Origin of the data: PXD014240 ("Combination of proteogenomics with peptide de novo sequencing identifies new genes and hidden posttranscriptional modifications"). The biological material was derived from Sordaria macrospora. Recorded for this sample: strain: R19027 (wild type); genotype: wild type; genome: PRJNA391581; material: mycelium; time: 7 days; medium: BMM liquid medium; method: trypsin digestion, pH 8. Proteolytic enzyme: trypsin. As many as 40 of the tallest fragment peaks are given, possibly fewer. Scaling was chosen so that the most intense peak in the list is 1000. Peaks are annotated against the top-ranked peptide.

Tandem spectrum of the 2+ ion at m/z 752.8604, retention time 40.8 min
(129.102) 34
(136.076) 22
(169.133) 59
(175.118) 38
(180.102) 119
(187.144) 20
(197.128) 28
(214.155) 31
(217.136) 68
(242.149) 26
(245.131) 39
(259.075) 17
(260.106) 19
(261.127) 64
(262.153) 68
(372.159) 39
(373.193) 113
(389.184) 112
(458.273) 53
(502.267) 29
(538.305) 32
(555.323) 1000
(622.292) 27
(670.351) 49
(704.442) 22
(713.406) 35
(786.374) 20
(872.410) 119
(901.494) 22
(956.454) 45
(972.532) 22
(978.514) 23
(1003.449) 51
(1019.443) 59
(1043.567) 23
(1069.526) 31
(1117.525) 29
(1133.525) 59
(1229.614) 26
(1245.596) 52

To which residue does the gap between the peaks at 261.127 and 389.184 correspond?
The separation is 128.057, consistent with glutamine (Q) at residue mass 128.059.

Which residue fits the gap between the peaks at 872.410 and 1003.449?
The two peaks differ by 131.039; this matches methionine (M), residue mass 131.040.

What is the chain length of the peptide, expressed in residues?
13 residues in total.

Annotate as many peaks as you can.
{"y(1) +R": 175.12, "y(2) +S": 262.15, "y(4) +PV": 458.27, "y(5) +P": 555.32, "y(6) +D": 670.35, "y(8) +SD": 872.41, "y(9) +M": 1003.45, "b(2) +LM[+15.9949]": 261.13, "b(3) +Q": 389.18, "b(4) +L": 502.27, "b(2)-64": 197.13, "b(3)-17": 372.16, "internal-QL-28": 214.16, "internal-LM-28": 217.14, "internal-QL": 242.15, "internal-LM": 245.13, "internal-QLM": 373.19}

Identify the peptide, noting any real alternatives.
LM[+15.9949]QLMSDDPPVSR
Assignment confidence: very strong

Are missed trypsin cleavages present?
No missed cleavages.

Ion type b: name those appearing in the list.
b2, b3 and b4.

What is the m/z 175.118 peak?
The signal at m/z 175.118 is annotated y(1): the last residue (R), charge 1+.

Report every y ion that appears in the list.
y1, y2, y4, y5, y6, y8 and y9.